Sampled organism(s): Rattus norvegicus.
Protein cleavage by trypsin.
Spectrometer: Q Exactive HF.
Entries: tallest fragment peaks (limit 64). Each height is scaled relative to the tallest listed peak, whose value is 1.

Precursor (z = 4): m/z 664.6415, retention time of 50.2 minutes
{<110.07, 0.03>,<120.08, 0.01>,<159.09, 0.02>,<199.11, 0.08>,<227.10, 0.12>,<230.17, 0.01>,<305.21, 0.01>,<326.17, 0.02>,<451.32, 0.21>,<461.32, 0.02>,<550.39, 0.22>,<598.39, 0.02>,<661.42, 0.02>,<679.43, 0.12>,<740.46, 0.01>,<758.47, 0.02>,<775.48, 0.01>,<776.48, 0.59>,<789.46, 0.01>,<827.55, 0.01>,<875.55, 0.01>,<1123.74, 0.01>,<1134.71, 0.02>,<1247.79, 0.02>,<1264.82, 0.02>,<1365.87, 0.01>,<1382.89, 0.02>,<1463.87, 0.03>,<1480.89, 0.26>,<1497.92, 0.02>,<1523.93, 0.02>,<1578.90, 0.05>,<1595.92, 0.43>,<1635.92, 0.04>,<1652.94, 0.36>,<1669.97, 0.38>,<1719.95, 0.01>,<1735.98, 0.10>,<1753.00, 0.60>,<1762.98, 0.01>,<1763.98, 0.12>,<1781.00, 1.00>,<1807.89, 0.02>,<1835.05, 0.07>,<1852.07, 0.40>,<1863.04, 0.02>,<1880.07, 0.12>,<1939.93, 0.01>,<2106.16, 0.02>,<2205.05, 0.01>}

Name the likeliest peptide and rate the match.
[+304.2071]-RPLRPQVITDDGQVPEVK[+304.2071]
P(correct): 0.99
Close rivals: -

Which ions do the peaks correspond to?
- y1 +K[+304.2071], 451.32
- y2 +V, 550.39
- y3 +E, 679.43
- y4 +P, 776.48
- y5 +V, 875.55
- b1 +[+304.2071]-R, 461.32
- b4 +PLR, 827.55
- b8, 1264.82
- b9 +T, 1365.87
- b10 +D, 1480.89
- b11 +D, 1595.92
- b12 +G, 1652.94
- b13 +Q, 1781.00
- b14 +V, 1880.07
- b16 +PE, 2106.16
- y3-H2O, 661.42
- y4-H2O, 758.47
- b7-NH3, 1134.71
- b8-NH3, 1247.79
- b10-NH3, 1463.87
- b11-NH3, 1578.90
- b11-H2O²⁺, 789.46
- b12-NH3, 1635.92
- b13-H2O, 1762.98
- b13-NH3, 1763.98
- b14-NH3, 1863.04
- a13, 1753.00
- a14, 1852.07
- PE-CO internal, 199.11
- PE internal, 227.10
- VPE internal, 326.17
- intact tag, 305.21

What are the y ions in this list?
y1, y2, y3, y4 and y5.

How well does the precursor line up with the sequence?
The mass error is +0.2 ppm, as the calculated m/z is 664.6414.